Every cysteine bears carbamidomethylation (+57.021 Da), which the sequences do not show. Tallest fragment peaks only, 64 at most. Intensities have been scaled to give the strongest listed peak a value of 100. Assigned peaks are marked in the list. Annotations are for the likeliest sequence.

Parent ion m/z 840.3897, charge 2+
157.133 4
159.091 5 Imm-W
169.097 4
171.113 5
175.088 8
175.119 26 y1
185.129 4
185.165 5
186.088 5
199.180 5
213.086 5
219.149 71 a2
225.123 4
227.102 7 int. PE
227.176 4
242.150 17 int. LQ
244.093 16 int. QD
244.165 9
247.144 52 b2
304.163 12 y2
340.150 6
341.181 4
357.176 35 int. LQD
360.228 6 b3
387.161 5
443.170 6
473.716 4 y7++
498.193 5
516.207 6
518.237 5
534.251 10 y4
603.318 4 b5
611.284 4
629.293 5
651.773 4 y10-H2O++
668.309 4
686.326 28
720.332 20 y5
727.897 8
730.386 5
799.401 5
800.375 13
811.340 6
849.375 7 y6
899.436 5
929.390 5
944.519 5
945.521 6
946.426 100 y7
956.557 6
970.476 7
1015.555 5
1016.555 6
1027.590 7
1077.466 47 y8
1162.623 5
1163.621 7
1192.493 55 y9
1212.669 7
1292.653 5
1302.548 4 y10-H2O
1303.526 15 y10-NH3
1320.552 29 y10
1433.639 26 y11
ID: FVLQDMPEWTEER - 99%
Modifications: none | Elemental formula: C75H110N18O24S | Share of listed intensity explained: 69% | Bonds covered: 10 of 12 | Organism: Cupriavidus metallidurans | Neutral mass: 1678.765 Da

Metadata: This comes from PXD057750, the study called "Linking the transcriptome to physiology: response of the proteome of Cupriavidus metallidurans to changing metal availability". The sample was taken from Cupriavidus metallidurans CH34. Conditions of this sample: medium: Tris-buffered mineral salt medium with sodium gluconate. Enzymatic digestion was performed using trypsin. Measured on Orbitrap Exploris 480 (HCD).